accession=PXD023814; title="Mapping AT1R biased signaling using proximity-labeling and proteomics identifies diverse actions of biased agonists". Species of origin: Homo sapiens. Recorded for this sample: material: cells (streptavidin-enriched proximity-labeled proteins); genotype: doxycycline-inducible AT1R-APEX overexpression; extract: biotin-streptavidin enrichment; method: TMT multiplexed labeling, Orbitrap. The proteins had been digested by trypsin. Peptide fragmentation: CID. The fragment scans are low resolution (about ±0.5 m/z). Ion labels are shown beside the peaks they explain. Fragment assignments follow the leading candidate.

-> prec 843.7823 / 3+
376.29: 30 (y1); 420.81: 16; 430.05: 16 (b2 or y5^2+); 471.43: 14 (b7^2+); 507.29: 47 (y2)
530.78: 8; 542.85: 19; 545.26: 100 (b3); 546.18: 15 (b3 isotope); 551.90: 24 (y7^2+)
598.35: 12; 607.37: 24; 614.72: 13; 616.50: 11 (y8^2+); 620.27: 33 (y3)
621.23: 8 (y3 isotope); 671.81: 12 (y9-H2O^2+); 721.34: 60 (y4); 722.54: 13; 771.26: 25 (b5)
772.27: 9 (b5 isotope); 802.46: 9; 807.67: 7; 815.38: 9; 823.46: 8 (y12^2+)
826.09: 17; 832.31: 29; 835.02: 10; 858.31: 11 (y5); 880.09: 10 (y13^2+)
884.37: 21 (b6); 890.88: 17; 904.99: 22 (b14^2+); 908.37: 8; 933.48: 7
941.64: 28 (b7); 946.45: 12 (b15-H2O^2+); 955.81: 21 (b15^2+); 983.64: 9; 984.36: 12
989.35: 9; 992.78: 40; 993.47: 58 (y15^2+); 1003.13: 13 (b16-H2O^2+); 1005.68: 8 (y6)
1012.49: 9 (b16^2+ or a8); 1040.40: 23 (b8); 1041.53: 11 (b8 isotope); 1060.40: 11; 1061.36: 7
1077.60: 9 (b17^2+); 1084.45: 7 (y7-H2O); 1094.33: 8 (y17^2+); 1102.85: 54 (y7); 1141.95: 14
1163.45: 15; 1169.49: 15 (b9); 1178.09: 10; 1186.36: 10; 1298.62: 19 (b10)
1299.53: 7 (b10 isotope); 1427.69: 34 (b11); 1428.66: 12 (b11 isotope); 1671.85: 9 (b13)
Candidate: (tmt)-LSDPELGVEEEPFHTIMK(tmt) - 99%
Molecular formula: C108[13C]8H183N23[15N]2O35S; Precursor mass error: +0.5 ppm; Matched intensity: 70%; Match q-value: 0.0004; Source protein: Condensin complex subunit 1 (NCAPD2, Q15021); Protein positions: 1174-1191; Species: Homo sapiens